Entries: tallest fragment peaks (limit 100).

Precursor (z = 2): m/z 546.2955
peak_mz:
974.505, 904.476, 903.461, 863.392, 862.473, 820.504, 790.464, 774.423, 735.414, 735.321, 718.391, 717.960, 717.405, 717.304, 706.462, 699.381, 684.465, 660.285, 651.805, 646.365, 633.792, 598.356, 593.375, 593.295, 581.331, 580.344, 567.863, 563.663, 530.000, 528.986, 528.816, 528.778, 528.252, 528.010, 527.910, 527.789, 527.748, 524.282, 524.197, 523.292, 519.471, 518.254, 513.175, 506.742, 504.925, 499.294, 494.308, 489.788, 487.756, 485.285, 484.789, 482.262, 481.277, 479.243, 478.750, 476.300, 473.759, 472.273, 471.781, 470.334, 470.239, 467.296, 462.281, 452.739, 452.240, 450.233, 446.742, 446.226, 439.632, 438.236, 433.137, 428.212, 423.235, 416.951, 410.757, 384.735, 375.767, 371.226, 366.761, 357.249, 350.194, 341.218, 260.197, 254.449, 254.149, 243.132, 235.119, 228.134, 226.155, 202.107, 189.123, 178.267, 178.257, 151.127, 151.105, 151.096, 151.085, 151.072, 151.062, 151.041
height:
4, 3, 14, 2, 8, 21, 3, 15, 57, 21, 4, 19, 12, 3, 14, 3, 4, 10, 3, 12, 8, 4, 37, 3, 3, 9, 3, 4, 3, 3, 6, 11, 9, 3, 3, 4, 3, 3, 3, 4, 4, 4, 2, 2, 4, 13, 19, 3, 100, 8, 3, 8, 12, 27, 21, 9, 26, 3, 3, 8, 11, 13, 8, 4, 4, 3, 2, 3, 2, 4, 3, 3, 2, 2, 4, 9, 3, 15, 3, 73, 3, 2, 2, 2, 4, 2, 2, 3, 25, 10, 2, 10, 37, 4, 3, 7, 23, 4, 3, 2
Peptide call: TQRIFQEAV 0.99
Modified residues: none
Chemical formula: C48H78N14O15
Precursor mass error: -0.6 ppm
Intensity explained: 25%
Bonds covered: 6 of 8
Organism: Homo sapiens
Measured neutral mass: 1090.576 Da
Stretches of unproven order: T1-Q2, R3-I4
Ion assignments:
m/z 189.123: y2
m/z 423.235: y7-NH3(2+)
m/z 428.212: y4-H2O
m/z 446.226: y4
m/z 452.240: b7(2+)
m/z 452.739: b7(2+) isotope
m/z 478.750: b8-H2O(2+)
m/z 479.243: b8-NH3(2+)
m/z 487.756: b8(2+)
m/z 499.294: b4
m/z 593.295: y5
m/z 646.365: b5
m/z 774.423: b6
m/z 862.473: y7
m/z 903.461: b7
m/z 974.505: b8
Likely co-fragmented peptide: GTINIVHPKL, charge 2, m/z 546.33; its peaks: y2 260.197, y3 357.249, y4 494.308, y5 593.375, b6 598.356, y6 706.462, b7 735.414, y7 820.504

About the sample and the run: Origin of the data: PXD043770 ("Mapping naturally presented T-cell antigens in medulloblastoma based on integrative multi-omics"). Sample organism: Homo sapiens. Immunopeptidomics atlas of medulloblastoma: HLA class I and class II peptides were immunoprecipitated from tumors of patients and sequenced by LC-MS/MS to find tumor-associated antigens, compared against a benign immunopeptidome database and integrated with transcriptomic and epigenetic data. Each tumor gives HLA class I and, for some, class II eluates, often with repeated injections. Sample conditions: material: brain tumor tissue; clinical group: medulloblastoma; extract: HLA class I immunoprecipitation (W6/32). Undigested sample; no protease applied. Mass spectrometer: Orbitrap Fusion Lumos. Fragmentation method: CID.